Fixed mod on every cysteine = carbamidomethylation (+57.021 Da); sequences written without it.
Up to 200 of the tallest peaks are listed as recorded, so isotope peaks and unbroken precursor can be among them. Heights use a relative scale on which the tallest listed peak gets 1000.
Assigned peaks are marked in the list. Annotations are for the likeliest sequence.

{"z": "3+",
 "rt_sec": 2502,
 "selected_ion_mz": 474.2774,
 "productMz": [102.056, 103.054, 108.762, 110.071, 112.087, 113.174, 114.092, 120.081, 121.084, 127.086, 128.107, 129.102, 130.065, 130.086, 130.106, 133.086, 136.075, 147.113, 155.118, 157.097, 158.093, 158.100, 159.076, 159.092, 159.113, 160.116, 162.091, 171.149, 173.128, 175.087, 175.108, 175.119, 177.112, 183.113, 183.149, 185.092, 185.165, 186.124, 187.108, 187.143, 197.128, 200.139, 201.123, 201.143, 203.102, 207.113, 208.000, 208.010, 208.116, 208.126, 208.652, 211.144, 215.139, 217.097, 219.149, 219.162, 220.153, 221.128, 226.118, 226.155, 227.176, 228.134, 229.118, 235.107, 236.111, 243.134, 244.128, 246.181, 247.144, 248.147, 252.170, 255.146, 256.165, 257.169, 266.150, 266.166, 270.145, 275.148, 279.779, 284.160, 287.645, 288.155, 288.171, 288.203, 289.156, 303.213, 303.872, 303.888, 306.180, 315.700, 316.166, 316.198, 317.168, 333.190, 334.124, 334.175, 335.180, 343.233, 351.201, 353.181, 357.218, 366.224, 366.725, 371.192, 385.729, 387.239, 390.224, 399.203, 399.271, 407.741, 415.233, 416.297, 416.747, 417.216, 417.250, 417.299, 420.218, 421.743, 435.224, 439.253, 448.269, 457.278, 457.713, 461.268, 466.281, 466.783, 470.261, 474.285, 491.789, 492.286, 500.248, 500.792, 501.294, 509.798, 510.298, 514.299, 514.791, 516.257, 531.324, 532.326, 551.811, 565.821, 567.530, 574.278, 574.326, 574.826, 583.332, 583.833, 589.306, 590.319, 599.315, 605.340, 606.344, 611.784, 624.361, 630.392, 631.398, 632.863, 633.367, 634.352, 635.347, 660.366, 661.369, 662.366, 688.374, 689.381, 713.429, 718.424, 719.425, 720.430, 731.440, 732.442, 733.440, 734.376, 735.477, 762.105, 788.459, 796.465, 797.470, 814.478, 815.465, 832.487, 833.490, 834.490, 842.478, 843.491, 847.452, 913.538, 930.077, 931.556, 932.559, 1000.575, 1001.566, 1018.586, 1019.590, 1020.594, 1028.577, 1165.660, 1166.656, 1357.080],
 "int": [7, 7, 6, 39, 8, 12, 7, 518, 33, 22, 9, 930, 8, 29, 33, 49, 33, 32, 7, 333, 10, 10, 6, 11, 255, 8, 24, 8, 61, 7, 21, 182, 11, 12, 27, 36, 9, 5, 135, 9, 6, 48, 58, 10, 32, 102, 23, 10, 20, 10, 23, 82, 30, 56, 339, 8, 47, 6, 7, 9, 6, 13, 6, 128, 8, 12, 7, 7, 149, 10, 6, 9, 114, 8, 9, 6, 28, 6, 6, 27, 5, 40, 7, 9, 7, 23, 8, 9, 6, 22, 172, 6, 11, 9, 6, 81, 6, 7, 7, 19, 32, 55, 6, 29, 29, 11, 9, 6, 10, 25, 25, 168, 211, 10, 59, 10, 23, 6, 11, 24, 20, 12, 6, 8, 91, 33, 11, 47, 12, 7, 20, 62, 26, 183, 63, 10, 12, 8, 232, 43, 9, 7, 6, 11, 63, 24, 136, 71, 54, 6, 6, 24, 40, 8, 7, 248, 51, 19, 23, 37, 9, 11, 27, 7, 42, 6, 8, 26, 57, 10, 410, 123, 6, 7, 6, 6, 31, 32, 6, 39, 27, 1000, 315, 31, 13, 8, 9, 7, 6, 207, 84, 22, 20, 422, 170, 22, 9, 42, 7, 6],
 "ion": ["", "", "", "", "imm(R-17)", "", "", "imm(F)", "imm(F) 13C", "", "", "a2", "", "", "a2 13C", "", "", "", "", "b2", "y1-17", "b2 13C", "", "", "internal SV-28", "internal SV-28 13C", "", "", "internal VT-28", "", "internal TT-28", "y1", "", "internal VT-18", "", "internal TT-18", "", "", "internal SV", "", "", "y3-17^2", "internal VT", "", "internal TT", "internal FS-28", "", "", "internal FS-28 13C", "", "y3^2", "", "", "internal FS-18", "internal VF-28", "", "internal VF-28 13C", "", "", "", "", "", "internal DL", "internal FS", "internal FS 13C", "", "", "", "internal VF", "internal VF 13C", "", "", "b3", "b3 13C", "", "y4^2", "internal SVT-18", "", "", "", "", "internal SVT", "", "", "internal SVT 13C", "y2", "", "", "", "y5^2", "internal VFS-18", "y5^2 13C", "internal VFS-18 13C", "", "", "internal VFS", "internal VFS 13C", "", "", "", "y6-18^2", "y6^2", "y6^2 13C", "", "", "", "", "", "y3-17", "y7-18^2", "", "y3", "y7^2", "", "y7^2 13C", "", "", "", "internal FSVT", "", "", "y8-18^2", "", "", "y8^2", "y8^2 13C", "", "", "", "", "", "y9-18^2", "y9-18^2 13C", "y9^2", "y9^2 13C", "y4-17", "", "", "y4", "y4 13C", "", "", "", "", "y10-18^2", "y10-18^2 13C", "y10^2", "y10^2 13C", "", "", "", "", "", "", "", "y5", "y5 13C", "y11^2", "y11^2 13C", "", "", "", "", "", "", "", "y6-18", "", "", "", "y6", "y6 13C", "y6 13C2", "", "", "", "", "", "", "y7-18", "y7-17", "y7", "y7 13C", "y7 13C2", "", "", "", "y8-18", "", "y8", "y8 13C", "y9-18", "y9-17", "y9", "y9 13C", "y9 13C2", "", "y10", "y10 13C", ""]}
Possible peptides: {"GVVFSVTTVDLKR": 0.99}
Modifications: none; Elemental formula: C64H109N17O19; Monoisotopic mass: 1419.8086 Da; Error: +1.3 ppm; Matched intensity: 84%; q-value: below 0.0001

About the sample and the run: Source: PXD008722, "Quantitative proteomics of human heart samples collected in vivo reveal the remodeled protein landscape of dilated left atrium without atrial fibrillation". The sample was obtained from Homo sapiens. Sample conditions: material: right atrium biopsy; clinical group: mitral valve regurgitation; fraction: 5. Proteins were digested with trypsin. Note that the data were acquired on Q Exactive with HCD fragmentation.